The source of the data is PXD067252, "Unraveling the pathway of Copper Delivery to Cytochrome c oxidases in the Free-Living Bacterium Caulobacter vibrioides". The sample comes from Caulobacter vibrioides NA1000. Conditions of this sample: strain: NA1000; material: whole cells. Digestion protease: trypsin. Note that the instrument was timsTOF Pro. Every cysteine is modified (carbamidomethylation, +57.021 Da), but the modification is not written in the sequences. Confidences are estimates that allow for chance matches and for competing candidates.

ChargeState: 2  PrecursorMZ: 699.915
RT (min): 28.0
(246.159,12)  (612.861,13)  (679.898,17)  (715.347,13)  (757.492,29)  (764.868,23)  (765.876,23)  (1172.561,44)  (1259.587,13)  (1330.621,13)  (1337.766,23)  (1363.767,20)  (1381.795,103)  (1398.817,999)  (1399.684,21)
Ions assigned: 246.16 -> y2, 612.86 -> b11 2+, 757.49 -> y7, 1398.82 -> parent
Suggested sequence: ARREEIATLIAR
Reliability: good, 90%
Monoisotopic mass: 1397.8103 Da
Share of listed intensity explained: 77%
From protein: N-succinylglutamate 5-semialdehyde dehydrogenase 1 (astD1, Q9AAL5)
Residues: 63-74
Measured neutral mass: 1397.815 Da